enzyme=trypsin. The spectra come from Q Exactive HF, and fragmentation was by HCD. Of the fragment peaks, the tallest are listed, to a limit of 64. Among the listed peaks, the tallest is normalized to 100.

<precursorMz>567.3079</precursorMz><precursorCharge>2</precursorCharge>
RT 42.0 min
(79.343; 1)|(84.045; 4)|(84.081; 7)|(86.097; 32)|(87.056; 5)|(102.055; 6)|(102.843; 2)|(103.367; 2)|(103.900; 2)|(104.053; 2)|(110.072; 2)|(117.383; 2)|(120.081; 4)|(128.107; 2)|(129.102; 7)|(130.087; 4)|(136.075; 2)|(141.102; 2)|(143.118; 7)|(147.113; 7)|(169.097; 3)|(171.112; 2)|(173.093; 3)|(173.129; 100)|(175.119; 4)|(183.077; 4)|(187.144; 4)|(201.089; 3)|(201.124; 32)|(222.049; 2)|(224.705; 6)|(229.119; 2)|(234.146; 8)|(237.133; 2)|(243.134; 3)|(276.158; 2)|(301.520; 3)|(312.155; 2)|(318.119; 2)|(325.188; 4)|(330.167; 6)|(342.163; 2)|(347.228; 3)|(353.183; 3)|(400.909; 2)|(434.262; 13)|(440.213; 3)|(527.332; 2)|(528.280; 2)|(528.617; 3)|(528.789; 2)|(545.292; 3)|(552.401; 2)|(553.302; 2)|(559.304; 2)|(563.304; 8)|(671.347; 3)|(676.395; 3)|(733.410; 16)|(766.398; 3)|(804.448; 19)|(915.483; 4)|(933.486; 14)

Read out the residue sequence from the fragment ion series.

The 2+ precursor ion, m/z 567.3079, has neutral mass 1132.601 Da.

Take water plus a proton (19.018) as the start and read the y series from the C-terminus:
y1 147.113: +128.095 = K
y2 234.146: +87.033 = S
y3 347.228: +113.082 = L/I
y4 434.262: +87.034 = S
y5 563.304: +129.042 = E
y6 676.395: +113.091 = L/I
y7 733.410: +57.015 = G
y8 804.448: +71.038 = A
y9 933.486: +129.038 = E
MH+ - last y ion: 200.12 = tentatively L/I + S, or T + V, order unknown

Beginning at a proton (1.007), read the b ions from the N-terminus:
b2 201.124: +200.117 = tentatively L/I + S, or T + V, order unknown
b3 330.167: +129.043 = E

Partial sequence: [200.117]EAGLESLSK. Any L could be I.

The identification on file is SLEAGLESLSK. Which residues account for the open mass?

The gap of 200.117 is SL, calculated 200.116.
Total: 1132.598 Da calculated, 1132.601 Da from the precursor.

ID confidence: 99%
Explained peaks: a2 (173.129), imm L/I (86.097), b2 (201.124), y8 (804.448), y7 (733.410), y9 (933.486), y4 (434.262), y5 (563.304), y2 (234.146), y1-H2O (129.102), y1 (147.113), internal-GL-CO (143.118), imm K-NH3 (84.081), b3 (330.167), imm E (102.055), imm E-H2O (84.045), y9-H2O (915.483), y1-NH3 (130.087), internal-EA-H2O (183.077), y6 (676.395), internal-EA-CO (173.093), internal-LE (243.134), y5-H2O (545.292), internal-EA (201.089), y3 (347.228), b5-H2O (440.213), internal-GL (171.112), b3-H2O (312.155), b6-H2O (553.302)